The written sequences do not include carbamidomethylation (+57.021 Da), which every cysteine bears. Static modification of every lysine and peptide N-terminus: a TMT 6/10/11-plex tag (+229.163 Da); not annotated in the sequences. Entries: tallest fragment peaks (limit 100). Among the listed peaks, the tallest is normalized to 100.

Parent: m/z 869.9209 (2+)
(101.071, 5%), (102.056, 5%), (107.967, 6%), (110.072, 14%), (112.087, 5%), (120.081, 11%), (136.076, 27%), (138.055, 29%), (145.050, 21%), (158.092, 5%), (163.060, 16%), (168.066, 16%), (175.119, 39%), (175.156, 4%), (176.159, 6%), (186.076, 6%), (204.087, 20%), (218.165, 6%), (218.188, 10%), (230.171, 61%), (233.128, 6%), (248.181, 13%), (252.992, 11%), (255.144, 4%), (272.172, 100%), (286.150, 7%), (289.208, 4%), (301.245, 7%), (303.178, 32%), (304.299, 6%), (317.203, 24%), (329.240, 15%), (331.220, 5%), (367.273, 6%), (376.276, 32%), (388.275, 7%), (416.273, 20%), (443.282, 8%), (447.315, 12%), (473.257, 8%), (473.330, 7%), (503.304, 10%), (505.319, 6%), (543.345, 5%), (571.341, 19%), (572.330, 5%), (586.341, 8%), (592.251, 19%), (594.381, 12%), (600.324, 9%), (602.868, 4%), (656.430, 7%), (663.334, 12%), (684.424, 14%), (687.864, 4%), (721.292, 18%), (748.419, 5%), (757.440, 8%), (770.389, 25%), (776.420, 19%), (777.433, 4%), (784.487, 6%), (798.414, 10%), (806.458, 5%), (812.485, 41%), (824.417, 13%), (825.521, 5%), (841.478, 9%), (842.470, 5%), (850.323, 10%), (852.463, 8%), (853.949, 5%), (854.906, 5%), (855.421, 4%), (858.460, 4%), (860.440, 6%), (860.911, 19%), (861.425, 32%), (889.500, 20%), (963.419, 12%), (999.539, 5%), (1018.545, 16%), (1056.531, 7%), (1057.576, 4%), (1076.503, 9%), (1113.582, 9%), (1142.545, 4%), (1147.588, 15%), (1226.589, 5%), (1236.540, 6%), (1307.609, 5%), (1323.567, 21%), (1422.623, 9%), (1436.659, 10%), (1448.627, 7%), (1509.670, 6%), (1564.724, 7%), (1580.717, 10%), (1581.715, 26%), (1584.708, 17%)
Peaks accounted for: y1 +R (175.119), y2 +Q (303.178), y4 +CE (592.251), y5 +E (721.292), y7 +LE (963.419), y8 +I (1076.503), y9 +C (1236.540), y10 +S (1323.567), y11 +V (1422.623), b1 +S (317.203), b2 +V (416.273), b3 +S (503.304), b4 +C (663.334), b5 +I (776.420), b6 +L (889.500), b7 +E (1018.545), b8 +E (1147.588), b9 +C (1307.609), b10 +E (1436.659), b11 +Q (1564.724), y1-NH3 (158.092), y2-NH3 (286.150), a1 (289.208), a2 (388.275), a5 (748.419), prec-H2O 2+ (860.911), imm. Q (101.071), imm. E (102.056), imm. R-NH3 (112.087), intact tag (230.171)
Matches:
1. SVSCILEECEQR	99%
PTMs: only the fixed ones
Elemental formula: C67[13C]4H120N19[15N]O26S2
Calculated monoisotopic mass: 1737.8229 Da
Precursor error: +2.5 ppm
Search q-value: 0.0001
Residues the ladder does not order: none

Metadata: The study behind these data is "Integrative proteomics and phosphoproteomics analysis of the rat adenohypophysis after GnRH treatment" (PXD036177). The sample was taken from Rattus norvegicus. Sample conditions: material: adenohypophysis; multiplexed conditions: negative control and GnRH (gonadorelin) treated. The sample was digested using trypsin. Measured on Q Exactive HF (HCD).